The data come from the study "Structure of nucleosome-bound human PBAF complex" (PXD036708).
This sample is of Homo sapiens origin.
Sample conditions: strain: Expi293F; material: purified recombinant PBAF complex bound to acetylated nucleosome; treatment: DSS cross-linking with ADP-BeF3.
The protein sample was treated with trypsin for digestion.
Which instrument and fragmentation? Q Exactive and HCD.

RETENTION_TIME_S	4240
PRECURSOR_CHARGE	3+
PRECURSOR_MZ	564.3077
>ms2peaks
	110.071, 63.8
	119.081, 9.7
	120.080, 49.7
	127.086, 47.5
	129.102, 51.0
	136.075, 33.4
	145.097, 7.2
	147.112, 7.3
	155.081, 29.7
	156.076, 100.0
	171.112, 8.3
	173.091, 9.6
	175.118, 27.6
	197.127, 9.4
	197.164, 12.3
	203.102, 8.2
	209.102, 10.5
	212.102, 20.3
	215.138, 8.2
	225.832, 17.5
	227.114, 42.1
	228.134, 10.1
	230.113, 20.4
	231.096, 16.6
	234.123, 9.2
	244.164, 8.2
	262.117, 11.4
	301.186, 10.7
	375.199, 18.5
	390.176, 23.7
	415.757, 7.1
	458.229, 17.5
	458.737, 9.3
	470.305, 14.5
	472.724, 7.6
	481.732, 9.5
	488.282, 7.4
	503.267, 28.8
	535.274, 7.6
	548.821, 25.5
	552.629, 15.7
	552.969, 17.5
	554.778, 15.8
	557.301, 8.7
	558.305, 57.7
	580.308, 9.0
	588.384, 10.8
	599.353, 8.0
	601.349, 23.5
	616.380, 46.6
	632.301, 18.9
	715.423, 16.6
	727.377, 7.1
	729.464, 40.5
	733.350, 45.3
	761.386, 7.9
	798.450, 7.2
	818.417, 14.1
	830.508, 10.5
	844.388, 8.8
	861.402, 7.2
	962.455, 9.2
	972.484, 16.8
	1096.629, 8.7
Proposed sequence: KLNFLITQTELYAH
Estimated confidence: 0.99
Precursor mass error: -4.6 ppm; Bond coverage: 8 of 13; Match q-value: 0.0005; Protein's organism: Homo sapiens; Termini: one end was not made by the enzyme; Order taken from the database: K1-L5, E10-L11
Peak identities:
immonium H	110.071
immonium F	120.080
immonium Y	136.075
y1	156.076
internal IT-H2O	197.127
internal TE-CO	203.102
y2-H2O	209.102
internal TQ-H2O	212.102
internal IT	215.138
y2	227.114
internal LN	228.134
internal TQ	230.113
internal TE	231.096
internal NF-CO	234.123
internal NF	262.117
internal LNF	375.199
y3	390.176
b7++	415.757
y8-H2O++	472.724
y8++	481.732
internal LNFL	488.282
precursor-H2O+++	558.305
a5	588.384
b5-NH3	599.353
b5	616.380
y5	632.301
b6	729.464
y6	733.350
b7	830.508
y7-NH3	844.388
y7	861.402
y8	962.455